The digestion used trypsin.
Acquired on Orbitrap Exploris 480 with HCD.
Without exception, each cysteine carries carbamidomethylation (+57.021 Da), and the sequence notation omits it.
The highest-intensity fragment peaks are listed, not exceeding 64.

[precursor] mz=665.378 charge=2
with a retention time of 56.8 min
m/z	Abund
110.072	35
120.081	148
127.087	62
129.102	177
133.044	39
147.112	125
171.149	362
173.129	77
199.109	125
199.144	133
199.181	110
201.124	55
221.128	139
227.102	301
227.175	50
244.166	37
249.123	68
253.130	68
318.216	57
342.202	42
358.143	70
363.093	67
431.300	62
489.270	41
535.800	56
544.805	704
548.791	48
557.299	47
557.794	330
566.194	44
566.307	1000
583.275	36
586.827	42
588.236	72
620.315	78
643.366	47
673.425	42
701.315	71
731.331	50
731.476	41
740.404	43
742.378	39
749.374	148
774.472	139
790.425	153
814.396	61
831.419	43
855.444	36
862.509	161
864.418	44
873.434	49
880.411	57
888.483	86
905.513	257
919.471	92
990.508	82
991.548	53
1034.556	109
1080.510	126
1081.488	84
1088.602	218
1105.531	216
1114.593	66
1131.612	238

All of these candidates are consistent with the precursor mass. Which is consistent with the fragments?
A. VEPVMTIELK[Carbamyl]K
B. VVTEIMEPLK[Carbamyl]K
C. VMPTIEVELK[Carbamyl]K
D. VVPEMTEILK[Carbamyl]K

Result: D, VVPEMTEILK[Carbamyl]K. Looking at matched b and y ions, we get 6 for A, 6 for B, 3 for C and 10 for D.

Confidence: highly likely
Assigned peaks: 147.112 y1 | 318.216 y2 | 431.300 y3 | 673.425 y5 | 774.472 y6 | 905.513 y7 | 1034.556 y8 | 1131.612 y9 | 566.307 y9^2 | 199.144 b2 | 129.102 y1-H2O | 888.483 y7-NH3 | 557.299 y9-H2O^2 | 557.794 y9-NH3^2 | 171.149 a2 | 358.143 internal PEM | 588.236 internal PEMTE | 701.315 internal PEMTEI